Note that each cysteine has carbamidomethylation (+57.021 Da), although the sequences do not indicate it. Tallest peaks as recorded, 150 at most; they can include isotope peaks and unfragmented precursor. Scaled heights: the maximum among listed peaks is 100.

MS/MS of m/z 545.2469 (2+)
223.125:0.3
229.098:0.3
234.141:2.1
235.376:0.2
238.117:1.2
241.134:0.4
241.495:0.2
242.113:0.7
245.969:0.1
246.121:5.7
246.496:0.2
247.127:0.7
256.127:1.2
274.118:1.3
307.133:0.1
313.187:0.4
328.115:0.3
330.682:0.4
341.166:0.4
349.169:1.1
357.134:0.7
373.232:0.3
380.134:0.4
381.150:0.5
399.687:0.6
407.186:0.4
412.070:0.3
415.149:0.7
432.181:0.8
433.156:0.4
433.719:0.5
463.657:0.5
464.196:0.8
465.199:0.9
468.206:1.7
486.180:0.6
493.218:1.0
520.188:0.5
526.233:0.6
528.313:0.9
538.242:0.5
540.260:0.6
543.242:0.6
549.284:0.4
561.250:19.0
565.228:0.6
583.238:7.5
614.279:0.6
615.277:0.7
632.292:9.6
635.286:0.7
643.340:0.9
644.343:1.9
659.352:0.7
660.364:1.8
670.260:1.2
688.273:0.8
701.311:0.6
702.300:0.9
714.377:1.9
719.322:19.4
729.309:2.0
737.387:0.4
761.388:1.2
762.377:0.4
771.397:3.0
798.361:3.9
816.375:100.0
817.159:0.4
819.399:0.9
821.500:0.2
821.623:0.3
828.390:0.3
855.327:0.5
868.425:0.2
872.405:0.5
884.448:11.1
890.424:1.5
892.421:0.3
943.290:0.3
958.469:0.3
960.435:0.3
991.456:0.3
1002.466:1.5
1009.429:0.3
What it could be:
* SWPSAPDDSK (0.99)
Chemical formula: C47H68N12O18
Calculated monoisotopic mass: 1088.4775 Da
Mass error: +1.6 ppm
Intensity explained: 78%
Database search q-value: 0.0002
Order not fixed by the main ion series: S9-K10
Fragment ions: y2 = 234.141, internal PSA-H2O = 238.117, a2 = 246.121, a2 M+1 = 247.127, internal PSA = 256.127, b2 = 274.118, internal PDD = 328.115, y3 = 349.169, y8-H2O(2+) = 399.687, y4 = 464.196, internal PSAPD = 468.206, y9-NH3(2+) = 493.218, y5-H2O = 543.242, y5 = 561.250, internal PSAPDD = 583.238, y6-H2O = 614.279, y6 = 632.292, y7-H2O = 701.311, y7-NH3 = 702.300, y7 = 719.322, y8-H2O = 798.361, y8 = 816.375, y9 = 1002.466

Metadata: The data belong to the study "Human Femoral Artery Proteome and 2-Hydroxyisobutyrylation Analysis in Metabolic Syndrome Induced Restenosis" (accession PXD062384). Source species: Homo sapiens. Digestion protease: trypsin. Data acquired on timsTOF Pro. Processing: isotope clusters collapsed and converted to charge 1; other peaks left as measured.